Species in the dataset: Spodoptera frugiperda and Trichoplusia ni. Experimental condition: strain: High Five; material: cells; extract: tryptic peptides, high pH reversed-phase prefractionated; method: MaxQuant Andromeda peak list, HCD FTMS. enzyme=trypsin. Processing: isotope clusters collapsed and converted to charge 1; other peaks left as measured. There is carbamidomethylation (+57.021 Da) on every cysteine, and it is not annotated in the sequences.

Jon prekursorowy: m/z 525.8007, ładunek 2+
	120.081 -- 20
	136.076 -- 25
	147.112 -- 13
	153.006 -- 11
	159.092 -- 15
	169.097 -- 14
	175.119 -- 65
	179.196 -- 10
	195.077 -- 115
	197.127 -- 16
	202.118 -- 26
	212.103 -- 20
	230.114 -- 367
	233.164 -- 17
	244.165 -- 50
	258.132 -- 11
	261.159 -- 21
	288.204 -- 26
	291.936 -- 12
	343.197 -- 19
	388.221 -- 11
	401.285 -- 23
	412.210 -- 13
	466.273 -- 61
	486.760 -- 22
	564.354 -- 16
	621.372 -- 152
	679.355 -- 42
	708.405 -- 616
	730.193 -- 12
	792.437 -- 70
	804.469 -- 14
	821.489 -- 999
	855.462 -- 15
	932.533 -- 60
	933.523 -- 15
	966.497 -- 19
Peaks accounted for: 175.119 -> y1+, 288.204 -> y2+, 401.285 -> y3+, 564.354 -> y4+, 621.372 -> y5+, 708.405 -> y6+, 821.489 -> y7+, 230.114 -> b2+, 343.197 -> b3+, 804.469 -> y7-NH3+, 466.273 -> y8-H2O++, 212.103 -> b2-H2O+, 202.118 -> a2+, 136.076 -> imm(Y)
Best candidate: TQLSGYLLR
Posterior probability: 99%
Lower-ranked matches: nothing close
PTMs: none
Precursor error: -0.1 ppm
Share of listed intensity explained: 80%
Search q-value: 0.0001
Precursor neutral mass: 1049.587 Da
Residues the ladder does not order: T1-Q2